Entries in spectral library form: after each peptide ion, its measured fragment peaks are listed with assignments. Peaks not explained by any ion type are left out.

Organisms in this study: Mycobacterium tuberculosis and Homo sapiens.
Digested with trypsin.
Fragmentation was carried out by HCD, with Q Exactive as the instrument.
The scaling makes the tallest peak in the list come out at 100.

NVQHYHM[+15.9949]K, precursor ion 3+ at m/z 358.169
101.071, 12 <imm. Q>
101.107, 8 <imm. K>
110.071, 87 <imm. H>
129.102, 100 <y(1)-18>
130.086, 45 <y(1)-17>
136.075, 15 <imm. Y>
147.112, 47 <y(1)>
186.123, 48 <a(2)>
230.149, 16 <y(2)-64>
294.144, 19 <y(2)>
334.167, 14 <y(5)-64^2>
366.166, 20 <y(5)^2>
367.207, 12 <y(3)-64>
421.685, 34 <y(6)-17^2>
431.204, 13 <y(3)>
530.270, 14 <y(4)-64>
594.268, 13 <y(4)>
Posterior probability: 99%